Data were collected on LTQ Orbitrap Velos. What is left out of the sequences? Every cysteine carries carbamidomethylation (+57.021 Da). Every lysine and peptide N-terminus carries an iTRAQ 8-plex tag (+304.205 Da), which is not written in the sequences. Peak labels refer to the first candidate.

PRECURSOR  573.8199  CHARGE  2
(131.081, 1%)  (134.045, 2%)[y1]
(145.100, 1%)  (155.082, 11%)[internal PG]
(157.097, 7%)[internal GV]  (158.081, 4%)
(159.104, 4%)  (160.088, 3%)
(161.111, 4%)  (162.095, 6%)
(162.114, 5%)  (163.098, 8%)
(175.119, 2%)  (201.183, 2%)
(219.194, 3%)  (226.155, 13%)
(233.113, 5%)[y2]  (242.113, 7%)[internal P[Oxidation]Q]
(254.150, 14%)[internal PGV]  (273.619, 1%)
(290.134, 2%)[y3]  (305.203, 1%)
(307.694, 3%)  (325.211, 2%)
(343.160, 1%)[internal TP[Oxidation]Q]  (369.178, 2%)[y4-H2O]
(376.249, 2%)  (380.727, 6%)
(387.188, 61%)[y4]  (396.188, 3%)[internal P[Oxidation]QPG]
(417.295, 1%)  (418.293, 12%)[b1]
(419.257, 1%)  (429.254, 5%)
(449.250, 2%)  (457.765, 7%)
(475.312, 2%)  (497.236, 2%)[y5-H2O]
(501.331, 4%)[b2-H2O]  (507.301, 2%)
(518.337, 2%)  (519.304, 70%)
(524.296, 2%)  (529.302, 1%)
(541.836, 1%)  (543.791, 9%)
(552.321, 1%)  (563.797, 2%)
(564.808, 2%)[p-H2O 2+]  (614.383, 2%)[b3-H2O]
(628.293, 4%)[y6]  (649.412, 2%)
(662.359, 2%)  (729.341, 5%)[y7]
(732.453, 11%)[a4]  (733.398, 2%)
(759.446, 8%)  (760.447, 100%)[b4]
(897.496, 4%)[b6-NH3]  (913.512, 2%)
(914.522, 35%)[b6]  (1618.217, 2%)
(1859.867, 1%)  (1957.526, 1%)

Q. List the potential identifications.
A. ITP[Oxidation]QPGVD
Conf.: 0.99

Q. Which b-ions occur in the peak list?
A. b1, b4 and b6.

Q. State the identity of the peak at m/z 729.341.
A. The ion y7 gives the peak at m/z 729.341; it corresponds to the last 7 residues (TPQPGVD), charge 1+.

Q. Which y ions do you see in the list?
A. y1, y2, y3, y4, y6 and y7.